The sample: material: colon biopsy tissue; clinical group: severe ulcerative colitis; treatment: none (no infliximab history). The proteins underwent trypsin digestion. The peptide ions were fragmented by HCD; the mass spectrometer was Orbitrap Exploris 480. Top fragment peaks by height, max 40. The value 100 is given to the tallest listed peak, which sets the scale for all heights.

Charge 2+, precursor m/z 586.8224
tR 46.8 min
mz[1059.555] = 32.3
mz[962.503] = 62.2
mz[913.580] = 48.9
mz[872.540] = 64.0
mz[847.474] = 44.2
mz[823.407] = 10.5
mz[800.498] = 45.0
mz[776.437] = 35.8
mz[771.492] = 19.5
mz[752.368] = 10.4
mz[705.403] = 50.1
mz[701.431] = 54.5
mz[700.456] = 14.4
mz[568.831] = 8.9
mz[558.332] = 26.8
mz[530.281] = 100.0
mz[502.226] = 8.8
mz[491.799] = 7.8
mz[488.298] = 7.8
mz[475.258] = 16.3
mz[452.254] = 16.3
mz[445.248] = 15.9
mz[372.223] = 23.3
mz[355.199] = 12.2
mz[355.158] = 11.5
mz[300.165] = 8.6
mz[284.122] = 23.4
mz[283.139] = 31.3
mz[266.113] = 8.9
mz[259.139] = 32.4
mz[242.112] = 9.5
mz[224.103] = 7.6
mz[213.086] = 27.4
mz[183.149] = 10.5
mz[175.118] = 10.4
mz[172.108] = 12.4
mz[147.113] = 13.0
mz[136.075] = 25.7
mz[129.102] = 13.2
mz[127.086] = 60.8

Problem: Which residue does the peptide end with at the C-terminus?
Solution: Arginine, R.

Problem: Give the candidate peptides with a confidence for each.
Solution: IPDAAFIQAAR (0.99)

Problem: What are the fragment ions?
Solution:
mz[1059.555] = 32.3 [y10]
mz[962.503] = 62.2 [y9]
mz[913.580] = 48.9 [n/a]
mz[872.540] = 64.0 [n/a]
mz[847.474] = 44.2 [y8]
mz[823.407] = 10.5 [n/a]
mz[800.498] = 45.0 [n/a]
mz[776.437] = 35.8 [y7]
mz[771.492] = 19.5 [n/a]
mz[752.368] = 10.4 [n/a]
mz[705.403] = 50.1 [y6]
mz[701.431] = 54.5 [n/a]
mz[700.456] = 14.4 [n/a]
mz[568.831] = 8.9 [n/a]
mz[558.332] = 26.8 [y5]
mz[530.281] = 100.0 [y10(2+)]
mz[502.226] = 8.8 [internal PDAAF]
mz[491.799] = 7.8 [n/a]
mz[488.298] = 7.8 [n/a]
mz[475.258] = 16.3 [n/a]
mz[452.254] = 16.3 [n/a]
mz[445.248] = 15.9 [y4]
mz[372.223] = 23.3 [n/a]
mz[355.199] = 12.2 [n/a]
mz[355.158] = 11.5 [internal PDAA]
mz[300.165] = 8.6 [y3-NH3]
mz[284.122] = 23.4 [internal PDA]
mz[283.139] = 31.3 [n/a]
mz[266.113] = 8.9 [n/a]
mz[259.139] = 32.4 [n/a]
mz[242.112] = 9.5 [n/a]
mz[224.103] = 7.6 [n/a]
mz[213.086] = 27.4 [n/a]
mz[183.149] = 10.5 [a2]
mz[175.118] = 10.4 [y1]
mz[172.108] = 12.4 [n/a]
mz[147.113] = 13.0 [n/a]
mz[136.075] = 25.7 [n/a]
mz[129.102] = 13.2 [n/a]
mz[127.086] = 60.8 [n/a]

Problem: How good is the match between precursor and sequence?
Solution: The calculated m/z equals 586.8248; accordingly, the error equals -4.0 ppm.